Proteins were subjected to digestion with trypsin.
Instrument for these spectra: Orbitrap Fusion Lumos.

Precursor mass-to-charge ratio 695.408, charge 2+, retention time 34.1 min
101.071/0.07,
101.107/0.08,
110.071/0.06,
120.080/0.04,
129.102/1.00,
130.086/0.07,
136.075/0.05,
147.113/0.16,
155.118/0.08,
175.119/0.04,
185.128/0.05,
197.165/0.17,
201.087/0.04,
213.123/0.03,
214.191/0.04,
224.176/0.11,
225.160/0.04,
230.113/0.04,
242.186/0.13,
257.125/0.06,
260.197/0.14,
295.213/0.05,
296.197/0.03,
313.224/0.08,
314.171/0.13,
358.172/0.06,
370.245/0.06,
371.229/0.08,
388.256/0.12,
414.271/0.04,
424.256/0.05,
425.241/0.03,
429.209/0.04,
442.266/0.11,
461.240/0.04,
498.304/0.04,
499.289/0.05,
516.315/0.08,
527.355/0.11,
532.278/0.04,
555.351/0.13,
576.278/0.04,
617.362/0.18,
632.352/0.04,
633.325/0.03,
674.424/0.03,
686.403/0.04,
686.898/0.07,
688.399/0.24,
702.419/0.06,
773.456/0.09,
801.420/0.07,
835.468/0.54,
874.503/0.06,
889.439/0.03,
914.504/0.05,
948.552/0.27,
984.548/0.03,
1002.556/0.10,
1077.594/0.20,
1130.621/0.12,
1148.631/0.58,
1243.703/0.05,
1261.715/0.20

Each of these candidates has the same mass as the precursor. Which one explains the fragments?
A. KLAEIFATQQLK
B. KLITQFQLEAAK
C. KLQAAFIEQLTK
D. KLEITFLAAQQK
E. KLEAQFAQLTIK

KLAEIFATQQLK, choice A. For the b and y ions, the match counts are 21 for A, 5 for B, 6 for C, 6 for D and 10 for E.

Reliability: firm
Fragment annotation:
  101.07 imm. Q
  101.11 a1+
  120.08 imm. F
  129.10 y1-H2O+
  130.09 y1-NH3+
  147.11 y1+
  185.13 internal-LA
  201.09 internal-AE
  214.19 a2+
  224.18 b2-H2O+
  225.16 b2-NH3+
  230.11 internal-TQ
  242.19 b2+
  257.13 internal-QQ
  260.20 y2+
  295.21 b3-H2O+
  296.20 b3-NH3+
  313.22 b3+
  314.17 internal-LAE
  358.17 internal-TQQ
  370.25 y3-H2O+
  371.23 y3-NH3+
  388.26 y3+
  414.27 a4+
  424.26 b4-H2O+
  425.24 b4-NH3+
  429.21 internal-ATQQ
  442.27 b4+
  461.24 internal-AEIF
  498.30 y4-H2O+
  499.29 y4-NH3+
  516.32 y4+
  527.36 a5+
  555.35 b5+
  617.36 y5+
  674.42 a6+
  686.40 prec-H2O++
  686.90 prec-NH3++
  688.40 y6+
  702.42 b6+
  773.46 b7+
  835.47 y7+
  874.50 b8+
  948.55 y8+
  984.55 b9-H2O+
  1002.56 b9+
  1077.59 y9+
  1130.62 b10+
  1148.63 y10+
  1243.70 b11+
  1261.72 y11+